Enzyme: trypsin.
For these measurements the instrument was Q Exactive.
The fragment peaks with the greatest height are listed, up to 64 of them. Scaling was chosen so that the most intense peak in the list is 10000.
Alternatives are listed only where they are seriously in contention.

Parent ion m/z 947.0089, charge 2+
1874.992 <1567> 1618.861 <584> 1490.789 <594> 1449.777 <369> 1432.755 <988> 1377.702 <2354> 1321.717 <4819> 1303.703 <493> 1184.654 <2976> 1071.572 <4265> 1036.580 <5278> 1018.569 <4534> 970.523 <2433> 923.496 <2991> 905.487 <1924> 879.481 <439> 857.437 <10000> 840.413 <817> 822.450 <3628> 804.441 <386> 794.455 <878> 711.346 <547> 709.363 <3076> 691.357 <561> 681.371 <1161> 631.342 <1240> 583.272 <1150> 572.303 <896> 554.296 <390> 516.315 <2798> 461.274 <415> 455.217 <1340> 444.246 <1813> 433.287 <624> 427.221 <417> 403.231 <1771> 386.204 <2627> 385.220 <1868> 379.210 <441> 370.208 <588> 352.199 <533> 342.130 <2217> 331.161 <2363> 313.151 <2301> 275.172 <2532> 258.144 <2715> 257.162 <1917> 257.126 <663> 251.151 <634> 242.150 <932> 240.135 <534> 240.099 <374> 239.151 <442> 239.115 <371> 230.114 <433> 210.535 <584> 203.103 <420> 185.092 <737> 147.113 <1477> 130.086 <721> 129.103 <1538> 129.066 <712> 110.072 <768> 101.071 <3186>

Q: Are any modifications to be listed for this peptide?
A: None to report.

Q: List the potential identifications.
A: TTQLQHLTLPEDIQQK
Confidence in the match: 0.99
Next best: nothing close

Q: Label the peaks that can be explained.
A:
101.071	imm Q
110.072	imm H
129.103	y1-H2O
130.086	y1-NH3
147.113	y1
185.092	b2-H2O
203.103	b2
230.114	int TQ
242.150	int QL
251.151	int HL
257.126	int QQ
257.162	y2-H2O
258.144	y2-NH3
275.172	y2
313.151	b3-H2O
331.161	b3
342.130	int PED
352.199	int HLT
370.208	int QLQ
379.210	int LQH
385.220	y3-H2O
386.204	y3-NH3
403.231	y3
427.221	b4-NH3
444.246	b4
455.217	int LPED
516.315	y4
554.296	b5-H2O
572.303	b5
583.272	int PEDIQ
631.342	y5
681.371	a6
691.357	b6-H2O
709.363	b6
794.455	a7
804.441	b7-H2O
822.450	b7
840.413	y7-NH3
857.437	y7
905.487	b8-H2O
923.496	b8
970.523	y8
1018.569	b9-H2O
1036.580	b9
1071.572	y9
1184.654	y10
1303.703	y11-H2O
1321.717	y11
1377.702	b12
1432.755	y12-NH3
1449.777	y12
1490.789	b13

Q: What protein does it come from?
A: Uncharacterized protein YojN (yojN, O31850), residues 10 to 25.

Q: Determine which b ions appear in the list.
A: b2, b3, b4, b5, b6, b7, b8, b9, b12 and b13.

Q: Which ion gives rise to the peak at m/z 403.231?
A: The ion y3 gives the peak at m/z 403.231; it corresponds to the last 3 residues (QQK), charge 1+.